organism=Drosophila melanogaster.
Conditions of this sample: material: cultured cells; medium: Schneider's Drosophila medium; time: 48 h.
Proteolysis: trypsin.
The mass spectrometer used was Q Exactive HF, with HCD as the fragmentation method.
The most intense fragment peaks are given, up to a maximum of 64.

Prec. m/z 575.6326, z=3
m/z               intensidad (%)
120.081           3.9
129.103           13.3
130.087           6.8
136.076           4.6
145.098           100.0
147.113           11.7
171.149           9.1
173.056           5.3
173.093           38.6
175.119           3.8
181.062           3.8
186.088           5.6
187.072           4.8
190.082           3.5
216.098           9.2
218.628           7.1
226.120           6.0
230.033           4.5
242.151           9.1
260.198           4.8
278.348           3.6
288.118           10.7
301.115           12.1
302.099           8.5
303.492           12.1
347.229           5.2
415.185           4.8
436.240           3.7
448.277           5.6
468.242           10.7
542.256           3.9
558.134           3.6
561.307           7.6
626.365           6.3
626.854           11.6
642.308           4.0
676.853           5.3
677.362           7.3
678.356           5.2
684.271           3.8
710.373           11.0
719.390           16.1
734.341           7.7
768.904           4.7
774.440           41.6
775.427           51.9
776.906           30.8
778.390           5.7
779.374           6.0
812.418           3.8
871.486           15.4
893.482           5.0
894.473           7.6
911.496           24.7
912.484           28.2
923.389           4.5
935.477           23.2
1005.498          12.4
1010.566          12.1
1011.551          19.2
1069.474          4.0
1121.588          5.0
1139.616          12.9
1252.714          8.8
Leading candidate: TADGQLQ(+0.98)VHPQTTSLK (70%) or TADGQLQVHPQ(+0.98)TTSLK (25%)
Measured neutral mass: 1723.876 Da
Peak assignments under the best match:
mz,ion
129.103,y1-H2O
130.087,y1-NH3
145.098,a2
147.113,y1
173.056,internal DG
173.093,b2
186.088,internal GQ
187.072,internal AD
226.120,internal PQ
242.151,internal QL
260.198,y2
288.118,b3
301.115,internal DGQ
347.229,y3
448.277,y4
561.307,y10-H2O++
626.854,y11++
719.390,y13++
774.440,y7
776.906,y14++
812.418,y15++
893.482,y8-H2O
894.473,y8-NH3
911.496,y8
1010.566,y9
1121.588,y10-H2O
1139.616,y10